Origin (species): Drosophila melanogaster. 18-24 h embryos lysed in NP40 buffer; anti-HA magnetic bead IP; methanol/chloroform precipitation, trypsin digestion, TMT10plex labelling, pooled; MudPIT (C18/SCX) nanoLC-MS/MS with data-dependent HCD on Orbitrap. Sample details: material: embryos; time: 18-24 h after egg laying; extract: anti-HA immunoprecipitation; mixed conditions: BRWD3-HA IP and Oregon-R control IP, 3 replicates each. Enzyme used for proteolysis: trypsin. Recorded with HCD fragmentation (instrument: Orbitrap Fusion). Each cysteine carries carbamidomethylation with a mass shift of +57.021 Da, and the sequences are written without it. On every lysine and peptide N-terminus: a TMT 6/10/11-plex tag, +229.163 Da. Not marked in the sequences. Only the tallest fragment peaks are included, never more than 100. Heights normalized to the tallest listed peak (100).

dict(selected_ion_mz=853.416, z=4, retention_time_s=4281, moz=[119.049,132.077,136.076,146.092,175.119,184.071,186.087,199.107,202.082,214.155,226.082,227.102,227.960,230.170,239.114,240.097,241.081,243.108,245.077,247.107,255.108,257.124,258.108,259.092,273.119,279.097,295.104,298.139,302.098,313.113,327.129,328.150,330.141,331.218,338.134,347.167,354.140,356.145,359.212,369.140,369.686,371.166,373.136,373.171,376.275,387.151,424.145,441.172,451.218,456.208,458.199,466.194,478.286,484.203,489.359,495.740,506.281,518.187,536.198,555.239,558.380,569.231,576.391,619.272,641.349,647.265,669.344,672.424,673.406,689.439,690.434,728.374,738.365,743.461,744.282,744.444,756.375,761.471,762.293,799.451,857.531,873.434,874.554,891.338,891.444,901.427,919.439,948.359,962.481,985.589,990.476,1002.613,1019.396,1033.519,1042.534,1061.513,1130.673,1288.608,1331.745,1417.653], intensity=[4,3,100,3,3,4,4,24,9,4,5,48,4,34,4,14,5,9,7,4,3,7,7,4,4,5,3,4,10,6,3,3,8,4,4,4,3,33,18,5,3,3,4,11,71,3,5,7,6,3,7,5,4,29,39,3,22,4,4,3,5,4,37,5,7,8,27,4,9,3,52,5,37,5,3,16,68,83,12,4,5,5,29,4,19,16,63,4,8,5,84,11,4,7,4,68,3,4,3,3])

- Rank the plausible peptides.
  {"EFYSYAAPEEQYDEGASNQQIANSLK": 0.99}

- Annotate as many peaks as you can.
  136.076 = immonium Y | 184.071 = internal-SN-H2O | 186.087 = internal-AN | 199.107 = internal-PE-CO | 202.082 = internal-SN | 227.102 = internal-PE | 230.170 = tag ion | 240.097 = internal-EQ-H2O | 241.081 = internal-EE-H2O | 243.108 = internal-NQ | 245.077 = internal-DE | 255.108 = internal-ASN-H2O | 257.124 = internal-QQ | 258.108 = internal-EQ | 259.092 = internal-EE | 273.119 = internal-ASN | 279.097 = internal-YD | 298.139 = internal-APE | 302.098 = internal-DEG | 330.141 = internal-SNQ | 331.218 = a1 | 338.134 = internal-PEE-H2O | 356.145 = internal-PEE | 359.212 = b1 | 369.140 = internal-EEQ-H2O | 371.166 = internal-NQQ | 373.136 = internal-DEGA | 376.275 = y1 | 387.151 = internal-EEQ | 458.199 = internal-SNQQ | 478.286 = a2 | 484.203 = internal-PEEQ | 489.359 = y2 | 506.281 = b2 | 536.198 = internal-EQYD | 558.380 = y3-H2O | 576.391 = y3 | 641.349 = a3 | 647.265 = internal-PEEQY | 669.344 = b3 | 672.424 = y4-H2O | 673.406 = y4-NH3 | 690.434 = y4 | 738.365 = b4-H2O | 743.461 = y5-H2O | 744.444 = y5-NH3 | 756.375 = b4 | 761.471 = y5 | 762.293 = internal-PEEQYD | 857.531 = y6-NH3 | 874.554 = y6 | 891.444 = a5 | 901.427 = b5-H2O | 919.439 = b5 | 962.481 = a6 | 985.589 = y7-NH3 | 990.476 = b6 | 1002.613 = y7 | 1033.519 = a7 | 1061.513 = b7 | 1130.673 = y8 | 1331.745 = y10

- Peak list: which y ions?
  y1, y2, y3, y4, y5, y6, y7, y8 and y10.

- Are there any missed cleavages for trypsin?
  There are none.

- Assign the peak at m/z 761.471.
  m/z 761.471, ion y5, the last 5 residues (ANSLK), charge 1+.

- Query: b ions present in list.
  b1, b2, b3, b4, b5, b6 and b7.